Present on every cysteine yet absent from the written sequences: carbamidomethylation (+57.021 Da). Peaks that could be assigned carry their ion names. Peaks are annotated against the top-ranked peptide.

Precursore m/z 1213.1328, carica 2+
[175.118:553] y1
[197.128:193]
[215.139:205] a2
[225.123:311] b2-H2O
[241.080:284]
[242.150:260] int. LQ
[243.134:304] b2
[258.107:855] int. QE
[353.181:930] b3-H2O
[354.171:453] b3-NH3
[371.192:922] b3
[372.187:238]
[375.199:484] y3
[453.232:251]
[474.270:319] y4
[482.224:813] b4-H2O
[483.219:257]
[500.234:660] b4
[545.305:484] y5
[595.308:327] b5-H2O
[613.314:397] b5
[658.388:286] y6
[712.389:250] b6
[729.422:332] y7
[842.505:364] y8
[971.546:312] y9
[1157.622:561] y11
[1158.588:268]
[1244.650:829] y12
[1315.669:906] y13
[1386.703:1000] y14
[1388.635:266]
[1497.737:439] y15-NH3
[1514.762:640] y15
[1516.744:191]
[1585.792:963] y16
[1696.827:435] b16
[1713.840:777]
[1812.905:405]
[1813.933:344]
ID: ELQELVQAQAASGEELALAVAER 0.99
Modified residues: none | Formula: C103H173N29O38 | Precursor error: +0.6 ppm | Intensity explained: 82% | Bond coverage: 19 of 22 | Measured neutral mass: 2424.251 Da | Order taken from the database: E1-L2, G13-E14, A21-E22

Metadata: Sample source (organism): Mus musculus. Sample conditions: strain: C57BL/6J; material: retina; extract: global proteome (no glycan enrichment). The protease here was trypsin. The mass spectrometer used was LTQ Orbitrap Velos, with HCD as the fragmentation method.